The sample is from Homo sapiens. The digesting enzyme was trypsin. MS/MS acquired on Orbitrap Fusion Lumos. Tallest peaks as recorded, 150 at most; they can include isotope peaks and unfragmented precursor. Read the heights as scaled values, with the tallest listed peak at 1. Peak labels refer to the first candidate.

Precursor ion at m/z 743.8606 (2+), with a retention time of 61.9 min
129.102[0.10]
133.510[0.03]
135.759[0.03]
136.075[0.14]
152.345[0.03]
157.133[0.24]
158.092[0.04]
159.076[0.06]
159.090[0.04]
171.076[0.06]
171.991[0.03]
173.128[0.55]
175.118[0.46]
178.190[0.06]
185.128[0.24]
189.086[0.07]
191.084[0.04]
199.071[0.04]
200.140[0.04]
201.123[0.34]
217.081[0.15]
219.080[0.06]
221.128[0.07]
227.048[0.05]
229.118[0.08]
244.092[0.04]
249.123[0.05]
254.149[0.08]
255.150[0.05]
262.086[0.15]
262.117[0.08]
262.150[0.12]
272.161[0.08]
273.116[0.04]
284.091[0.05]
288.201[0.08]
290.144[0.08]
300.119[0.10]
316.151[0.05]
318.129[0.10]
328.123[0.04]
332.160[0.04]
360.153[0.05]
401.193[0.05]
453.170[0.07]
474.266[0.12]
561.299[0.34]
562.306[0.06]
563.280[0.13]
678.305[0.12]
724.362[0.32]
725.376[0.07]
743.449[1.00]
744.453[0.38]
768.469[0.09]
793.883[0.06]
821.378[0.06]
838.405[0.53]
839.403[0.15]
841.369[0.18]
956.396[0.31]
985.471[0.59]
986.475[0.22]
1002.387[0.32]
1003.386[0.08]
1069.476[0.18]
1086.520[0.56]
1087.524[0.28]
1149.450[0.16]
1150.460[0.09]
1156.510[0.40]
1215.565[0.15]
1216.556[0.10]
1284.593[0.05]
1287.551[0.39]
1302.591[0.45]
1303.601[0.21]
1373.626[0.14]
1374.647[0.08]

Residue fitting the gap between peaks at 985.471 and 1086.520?
The step is 101.049; threonine (T) has residue mass 101.048 and matches it.

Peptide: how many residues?
Number of residues: 13.

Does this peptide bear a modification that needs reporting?
No, nothing to report.

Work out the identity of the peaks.
175.118	y1+
290.144	y2+
474.266	y4+
561.299	y5+
724.362	y6+
838.405	y7+
985.471	y8+
1086.520	y9+
1215.565	y10+
1302.591	y11+
1373.626	y12+
185.128	b2+
272.161	b3+
158.092	y1-NH3+
273.116	y2-NH3+
821.378	y7-NH3+
1284.593	y11-H2O+
254.149	b3-H2O+
157.133	a2+
159.076	AS internal
189.086	SE-CO internal
199.071	SE-H2O internal
201.123	ID-CO internal
217.081	SE internal
221.128	TF-CO internal
229.118	ID internal
249.123	TF internal
262.117	FN internal
300.119	SET-H2O internal
318.129	SET internal
136.075	immonium Y
562.306	y5+ 13C
839.403	y7+ 13C
986.475	y8+ 13C
1087.524	y9+ 13C
1303.601	y11+ 13C

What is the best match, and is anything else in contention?
LASETFNYSAIDR [almost certain, 99%]

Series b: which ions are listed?
b2 and b3.

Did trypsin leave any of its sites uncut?
No, none.

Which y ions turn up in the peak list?
y1, y2, y4, y5, y6, y7, y8, y9, y10, y11 and y12.

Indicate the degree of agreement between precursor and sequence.
Referenced to the computed m/z of 743.8623, the error is -2.2 ppm.